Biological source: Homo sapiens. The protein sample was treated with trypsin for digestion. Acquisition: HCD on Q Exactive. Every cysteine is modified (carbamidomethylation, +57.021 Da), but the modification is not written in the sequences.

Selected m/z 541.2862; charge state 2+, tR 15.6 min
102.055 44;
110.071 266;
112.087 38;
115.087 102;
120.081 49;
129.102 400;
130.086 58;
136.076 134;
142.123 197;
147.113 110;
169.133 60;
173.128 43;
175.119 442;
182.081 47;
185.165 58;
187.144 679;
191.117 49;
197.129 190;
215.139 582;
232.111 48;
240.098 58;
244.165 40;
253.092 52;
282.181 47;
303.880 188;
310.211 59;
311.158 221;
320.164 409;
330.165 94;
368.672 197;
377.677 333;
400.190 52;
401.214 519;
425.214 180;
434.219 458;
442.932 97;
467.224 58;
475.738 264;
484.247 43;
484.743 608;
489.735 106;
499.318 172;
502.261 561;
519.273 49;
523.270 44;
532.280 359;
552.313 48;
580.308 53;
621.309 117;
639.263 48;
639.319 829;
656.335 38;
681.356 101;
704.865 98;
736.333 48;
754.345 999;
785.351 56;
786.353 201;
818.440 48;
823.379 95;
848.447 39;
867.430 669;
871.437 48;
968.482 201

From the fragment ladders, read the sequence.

The neutral mass of the precursor (m/z 541.2862, 2+) is 1080.558 Da.

Beginning at water plus a proton (19.018), read the y ions from the C-terminus:
y1 175.119: +156.101 = R
y3 401.214: +226.095 = a mass that would fit E + P
y4 502.261: +101.047 = T
y5 639.319: +137.058 = H
y6 754.345: +115.026 = D
y7 867.430: +113.085 = L/I
y8 968.482: +101.052 = T
End of the y ladder to MH+: 113.08 = L/I

b series, read from the N-terminus, beginning at a proton (1.007):
b2 215.139: +214.132 = a mass that would fit L/I + T
b(n) 580.308: +365.169 = a gap of unknown composition
b(n) 681.356: +101.048 = T
Mass difference, last b ion to MH+ minus H2O: 382.20 = a gap of unknown composition

From these steps alone: LTLDHT{226.095}R. I and L are not distinguished.

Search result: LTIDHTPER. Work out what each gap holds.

PE weighs 226.095, for the gap of 226.095.
Peptide mass: 1080.556 Da (calculated).

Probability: 99%
Fragment assignments: y1 (175.119), y3 (401.214), y4 (502.261), y5 (639.319), y5 2+ (320.164), y6 (754.345), y6 2+ (377.677), y7 (867.430), y7 2+ (434.219), y8 (968.482), y8 2+ (484.743), b2 (215.139), b5 (580.308), b6 (681.356), y4-H2O (484.247), y5-H2O (621.309), y5-H2O 2+ (311.158), y6-H2O (736.333), y6-H2O 2+ (368.672), y7-H2O 2+ (425.214), y8-H2O 2+ (475.738), b2-H2O (197.129), b3-H2O (310.211), a2 (187.144), a5 (552.313), parent-H2O 2+ (532.280), int. DH (253.092), int. TID (330.165), int. TIDH (467.224), imm E (102.055), imm H (110.071), imm R-NH3 (112.087)